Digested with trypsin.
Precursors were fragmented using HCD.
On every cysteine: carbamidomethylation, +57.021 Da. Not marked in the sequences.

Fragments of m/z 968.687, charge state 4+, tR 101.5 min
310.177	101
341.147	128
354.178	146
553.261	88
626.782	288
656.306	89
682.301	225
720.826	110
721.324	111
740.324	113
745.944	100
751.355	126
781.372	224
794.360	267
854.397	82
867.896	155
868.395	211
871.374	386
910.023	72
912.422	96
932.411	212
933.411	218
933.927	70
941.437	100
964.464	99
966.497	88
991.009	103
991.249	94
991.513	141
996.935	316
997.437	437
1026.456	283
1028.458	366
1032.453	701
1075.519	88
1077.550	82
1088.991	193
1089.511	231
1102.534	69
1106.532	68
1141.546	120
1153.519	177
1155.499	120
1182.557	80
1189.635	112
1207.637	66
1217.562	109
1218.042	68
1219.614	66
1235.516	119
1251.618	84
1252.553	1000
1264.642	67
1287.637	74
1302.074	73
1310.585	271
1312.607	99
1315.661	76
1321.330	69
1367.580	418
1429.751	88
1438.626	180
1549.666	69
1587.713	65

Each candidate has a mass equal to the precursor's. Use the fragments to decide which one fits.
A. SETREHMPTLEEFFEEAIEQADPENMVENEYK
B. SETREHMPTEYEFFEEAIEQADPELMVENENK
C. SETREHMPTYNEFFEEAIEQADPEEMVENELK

It is A, SETREHMPTLEEFFEEAIEQADPENMVENEYK.

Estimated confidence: 90%
What each peak is:
310.177: y2
553.261: y4
682.301: y5
781.372: y6
912.422: y7
1026.456: y8
1155.499: y9
1252.553: y10
626.782: y10++
1367.580: y11
1438.626: y12
740.324: b6
871.374: b7
1182.557: b10
656.306: b11++
720.826: b12++
1587.713: b13
794.360: b13++
867.896: b14++
932.411: b15++
996.935: b16++
1032.453: b17++
1088.991: b18++
1153.519: b19++
1217.562: b20++
1310.585: b22++
1235.516: y10-NH3
1549.666: y13-NH3
1302.074: b22-NH3++
341.147: int PEN
721.324: b12++ isotope
868.395: b14++ isotope
997.437: b16++ isotope